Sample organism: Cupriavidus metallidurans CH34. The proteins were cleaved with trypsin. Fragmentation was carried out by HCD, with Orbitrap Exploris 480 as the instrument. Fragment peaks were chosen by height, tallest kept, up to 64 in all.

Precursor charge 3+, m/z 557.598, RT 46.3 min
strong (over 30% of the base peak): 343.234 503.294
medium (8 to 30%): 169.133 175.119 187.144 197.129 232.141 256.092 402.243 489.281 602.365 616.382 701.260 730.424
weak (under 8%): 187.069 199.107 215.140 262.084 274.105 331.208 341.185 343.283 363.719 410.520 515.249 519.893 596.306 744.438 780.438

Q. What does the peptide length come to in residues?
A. It contains 15 residues.

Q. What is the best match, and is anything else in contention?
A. VDHSM(ox)DPEQLTAVGR
P(correct): 0.99

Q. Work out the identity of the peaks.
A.
y1	175.119
y2	232.141
y3	331.208
y4	402.243
y5	503.294
y6	616.382
y7	744.438
b6	701.260
y7-H2O(2+)	363.719

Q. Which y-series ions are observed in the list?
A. y1, y2, y3, y4, y5, y6 and y7.